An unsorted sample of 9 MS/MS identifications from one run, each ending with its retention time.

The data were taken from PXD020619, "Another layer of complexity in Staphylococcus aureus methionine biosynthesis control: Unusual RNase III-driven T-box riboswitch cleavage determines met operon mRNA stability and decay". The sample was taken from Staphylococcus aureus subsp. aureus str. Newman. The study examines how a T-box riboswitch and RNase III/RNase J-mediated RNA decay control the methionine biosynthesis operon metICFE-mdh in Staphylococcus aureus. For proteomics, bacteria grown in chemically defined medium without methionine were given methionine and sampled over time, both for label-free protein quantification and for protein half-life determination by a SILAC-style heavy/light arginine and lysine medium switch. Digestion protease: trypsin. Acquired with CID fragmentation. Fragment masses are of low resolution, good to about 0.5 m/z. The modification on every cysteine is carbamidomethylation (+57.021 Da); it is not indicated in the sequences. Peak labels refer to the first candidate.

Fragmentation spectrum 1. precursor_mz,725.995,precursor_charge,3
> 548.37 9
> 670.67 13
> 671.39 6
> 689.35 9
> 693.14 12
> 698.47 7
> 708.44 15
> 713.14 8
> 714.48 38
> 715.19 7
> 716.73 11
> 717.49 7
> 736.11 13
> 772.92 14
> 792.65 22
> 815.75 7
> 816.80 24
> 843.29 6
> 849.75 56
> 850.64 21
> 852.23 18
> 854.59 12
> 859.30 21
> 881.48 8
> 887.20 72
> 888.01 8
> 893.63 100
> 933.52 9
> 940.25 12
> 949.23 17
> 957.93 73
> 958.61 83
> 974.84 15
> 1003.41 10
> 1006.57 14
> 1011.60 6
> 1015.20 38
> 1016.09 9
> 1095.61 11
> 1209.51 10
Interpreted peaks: 1095.61 -> y9, 548.37 -> y9^2, 670.67 -> y11^2 +MI, 736.11 -> y12^2 +M, 792.65 -> y13^2 +L, 849.75 -> y14^2 +D, 893.63 -> y15^2 +S, 957.93 -> y16^2 +E, 1015.20 -> y17^2 +N, 689.35 -> b6-17
Assignment: FNESDLMMIGEDFSHYLK, confident, 99%
RT: 141.2 min

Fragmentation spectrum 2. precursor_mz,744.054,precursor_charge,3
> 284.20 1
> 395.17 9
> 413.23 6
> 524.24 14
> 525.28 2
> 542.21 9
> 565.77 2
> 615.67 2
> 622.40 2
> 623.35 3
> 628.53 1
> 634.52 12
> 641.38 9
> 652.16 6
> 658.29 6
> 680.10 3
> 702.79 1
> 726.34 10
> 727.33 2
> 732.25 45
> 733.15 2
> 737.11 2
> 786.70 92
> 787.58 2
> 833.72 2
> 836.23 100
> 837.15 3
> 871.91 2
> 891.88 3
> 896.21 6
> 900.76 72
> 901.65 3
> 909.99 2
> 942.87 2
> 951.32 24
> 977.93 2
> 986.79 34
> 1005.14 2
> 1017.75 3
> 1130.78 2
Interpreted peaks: 1017.75 -> y8, 1130.78 -> y9 +I, 615.67 -> y10^2 +V, 680.10 -> y11^2 +E, 737.11 -> y12^2 +N, 786.70 -> y13^2 +V, 836.23 -> y14^2 +V, 900.76 -> y15^2 +E, 951.32 -> y16^2 +T, 634.52 -> y16^3, 986.79 -> y17^2 +A, 413.23 -> b4-18, 641.38 -> b6-18
Assignment: EEATEVVNEVITLLEEKER, confident, 99%
RT: 143.3 min

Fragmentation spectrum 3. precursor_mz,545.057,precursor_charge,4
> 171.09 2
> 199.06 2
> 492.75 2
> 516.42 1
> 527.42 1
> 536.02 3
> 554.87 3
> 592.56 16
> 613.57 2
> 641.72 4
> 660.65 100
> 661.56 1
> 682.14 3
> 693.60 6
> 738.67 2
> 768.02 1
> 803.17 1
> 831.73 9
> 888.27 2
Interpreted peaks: 613.57 -> y11^2, 682.14 -> y12^2 +H, 536.02 -> y14^3 +EL, 554.87 -> y15^3 +G, 592.56 -> y16^3 +I, 641.72 -> y17^3 +F, 660.65 -> y18^3 +G, 693.60 -> y19^3 +V, 516.42 -> b5, 831.73 -> y15^2 or y7
Assignment: VVGFIGELHPILAADNDLKR, confident, 99%
RT: 100.6 min

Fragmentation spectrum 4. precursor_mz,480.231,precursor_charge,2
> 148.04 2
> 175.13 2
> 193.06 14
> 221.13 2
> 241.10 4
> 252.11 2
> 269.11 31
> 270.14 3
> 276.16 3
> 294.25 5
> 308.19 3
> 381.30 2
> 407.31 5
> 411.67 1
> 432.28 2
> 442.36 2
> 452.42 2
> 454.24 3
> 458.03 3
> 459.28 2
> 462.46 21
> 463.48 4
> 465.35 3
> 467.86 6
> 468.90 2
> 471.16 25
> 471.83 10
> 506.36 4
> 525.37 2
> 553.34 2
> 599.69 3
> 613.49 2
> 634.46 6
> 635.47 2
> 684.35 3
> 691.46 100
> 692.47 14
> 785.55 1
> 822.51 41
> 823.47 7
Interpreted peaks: 276.16 -> y2 +TR, 407.31 -> y3 +M, 506.36 -> y4 +V, 634.46 -> y5 +Q, 691.46 -> y6 +G, 822.51 -> y7 +M, 269.11 -> b2 +HM, 454.24 -> b4 +GQ, 553.34 -> b5 +V, 684.35 -> b6 +M, 308.19 -> b3-18, 241.10 -> a2, 471.16 -> prec-18^2, 635.47 -> y5 iso1, 692.47 -> y6 iso1, 823.47 -> y7 iso1
Assignment: HMGQVMTR, confident, 99%
RT: 20.3 min

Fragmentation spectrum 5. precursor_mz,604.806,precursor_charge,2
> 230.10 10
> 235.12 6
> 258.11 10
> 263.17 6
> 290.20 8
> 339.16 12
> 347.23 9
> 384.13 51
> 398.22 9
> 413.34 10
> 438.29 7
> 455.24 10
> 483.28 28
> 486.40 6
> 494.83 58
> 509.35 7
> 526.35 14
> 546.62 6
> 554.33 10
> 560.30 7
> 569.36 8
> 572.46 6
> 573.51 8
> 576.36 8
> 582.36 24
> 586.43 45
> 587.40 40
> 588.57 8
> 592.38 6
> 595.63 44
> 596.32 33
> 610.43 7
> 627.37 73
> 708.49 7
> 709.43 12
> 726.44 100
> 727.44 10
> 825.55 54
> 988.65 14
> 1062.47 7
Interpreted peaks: 398.22 -> y3 +NHK, 526.35 -> y4 +Q, 627.37 -> y5 +T, 726.44 -> y6 +V, 825.55 -> y7 +V, 413.34 -> y7^2, 988.65 -> y8 +Y, 494.83 -> y8^2, 576.36 -> y9^2 +Y, 384.13 -> b3 +GYY, 483.28 -> b4 +V, 582.36 -> b5 +V, 1062.47 -> b9, 509.35 -> y4-17, 610.43 -> y5-17, 708.49 -> y6-18, 709.43 -> y6-17, 455.24 -> a4, 554.33 -> a5, 595.63 -> prec-18^2, 727.44 -> y6 iso1
Assignment: GYYVVTQNHK, confident, 99%
RT: 28.9 min

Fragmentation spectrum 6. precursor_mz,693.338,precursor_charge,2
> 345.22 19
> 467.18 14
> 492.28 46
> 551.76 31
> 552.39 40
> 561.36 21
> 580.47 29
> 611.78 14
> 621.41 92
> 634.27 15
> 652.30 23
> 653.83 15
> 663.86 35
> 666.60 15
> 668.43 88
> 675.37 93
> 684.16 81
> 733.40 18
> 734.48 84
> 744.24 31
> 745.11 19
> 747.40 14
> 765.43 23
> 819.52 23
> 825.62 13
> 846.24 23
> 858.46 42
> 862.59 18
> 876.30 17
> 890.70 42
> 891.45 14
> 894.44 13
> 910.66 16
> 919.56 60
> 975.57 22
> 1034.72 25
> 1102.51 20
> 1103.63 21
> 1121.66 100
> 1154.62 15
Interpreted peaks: 345.22 -> y3 +LGR, 492.28 -> y4 +F, 621.41 -> y5 +E, 734.48 -> y6 +I, 862.59 -> y7 +Q, 919.56 -> y8 +G, 1034.72 -> y9 +D, 1121.66 -> y10 +S, 561.36 -> y10^2, 611.78 -> y11^2 +T, 467.18 -> b4, 652.30 -> b6 +GQ, 765.43 -> b7 +I, 894.44 -> b8 +E, 1154.62 -> b10 +FL, 1103.63 -> y10-18, 634.27 -> b6-18, 747.40 -> b7-18, 684.16 -> prec-18^2
Assignment: YTSDGQIEFLGR, confident, 99%
RT: 83.1 min

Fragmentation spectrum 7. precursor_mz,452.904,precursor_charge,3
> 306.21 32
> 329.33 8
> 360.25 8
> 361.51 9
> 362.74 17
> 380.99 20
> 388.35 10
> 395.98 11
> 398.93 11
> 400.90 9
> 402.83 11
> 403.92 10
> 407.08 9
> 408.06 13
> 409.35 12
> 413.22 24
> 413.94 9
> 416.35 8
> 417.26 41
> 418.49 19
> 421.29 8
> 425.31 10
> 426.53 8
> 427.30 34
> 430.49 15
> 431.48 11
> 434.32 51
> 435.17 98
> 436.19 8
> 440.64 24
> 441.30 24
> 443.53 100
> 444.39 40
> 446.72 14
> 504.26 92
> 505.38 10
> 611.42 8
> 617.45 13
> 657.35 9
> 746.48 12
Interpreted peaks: 360.25 -> y3 +GQR, 417.26 -> y4 +G, 504.26 -> y5 +S, 617.45 -> y6 +L, 746.48 -> y7 +E, 611.42 -> b5, 306.21 -> b5^2, 427.30 -> b7^2 +EL, 505.38 -> y5 iso1
Assignment: NRKPDELSGGQR, confident, 99%
RT: 16.4 min

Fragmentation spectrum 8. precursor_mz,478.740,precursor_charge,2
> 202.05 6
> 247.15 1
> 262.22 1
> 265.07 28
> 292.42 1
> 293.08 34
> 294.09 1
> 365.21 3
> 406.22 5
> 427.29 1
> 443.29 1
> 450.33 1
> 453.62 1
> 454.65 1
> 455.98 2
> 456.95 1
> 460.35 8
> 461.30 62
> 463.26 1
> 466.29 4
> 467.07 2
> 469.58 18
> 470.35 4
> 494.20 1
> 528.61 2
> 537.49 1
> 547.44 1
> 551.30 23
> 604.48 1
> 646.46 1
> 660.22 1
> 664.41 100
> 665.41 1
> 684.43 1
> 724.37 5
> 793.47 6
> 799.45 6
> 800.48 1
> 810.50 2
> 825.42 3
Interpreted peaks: 365.21 -> y3 +AFK, 551.30 -> y5 +GE, 664.41 -> y6 +L, 793.47 -> y7 +E, 293.08 -> b2 +YE, 406.22 -> b3 +L, 265.07 -> a2, 469.58 -> prec-18^2, 665.41 -> y6 iso1
Assignment: YELGEAFK, confident, 99%
RT: 71.9 min

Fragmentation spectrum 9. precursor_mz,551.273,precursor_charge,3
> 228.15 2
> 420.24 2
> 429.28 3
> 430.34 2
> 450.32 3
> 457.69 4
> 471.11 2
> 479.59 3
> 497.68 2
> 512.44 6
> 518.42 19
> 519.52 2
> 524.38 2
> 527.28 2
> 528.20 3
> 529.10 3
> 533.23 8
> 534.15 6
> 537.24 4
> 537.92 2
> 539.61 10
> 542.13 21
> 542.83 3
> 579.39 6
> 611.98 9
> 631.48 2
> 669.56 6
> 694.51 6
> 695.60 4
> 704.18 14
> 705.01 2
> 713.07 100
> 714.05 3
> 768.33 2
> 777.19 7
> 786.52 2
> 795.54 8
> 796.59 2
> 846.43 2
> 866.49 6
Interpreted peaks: 450.32 -> y3 +FQR, 579.39 -> y4 +E, 694.51 -> y5 +D, 795.54 -> y6 +T, 866.49 -> y7 +A, 611.98 -> y10^2 +NNK, 669.56 -> y11^2 +D, 713.07 -> y12^2 +S, 777.19 -> y13^2 +K, 518.42 -> y13^3, 228.15 -> b2 +VK, 786.52 -> b7, 429.28 -> b8^2 +A, 704.18 -> y12-18^2, 527.28 -> b5-17, 796.59 -> y6 iso1
Assignment: VKSDNNKATDEFQR, confident, 99%
RT: 23.6 min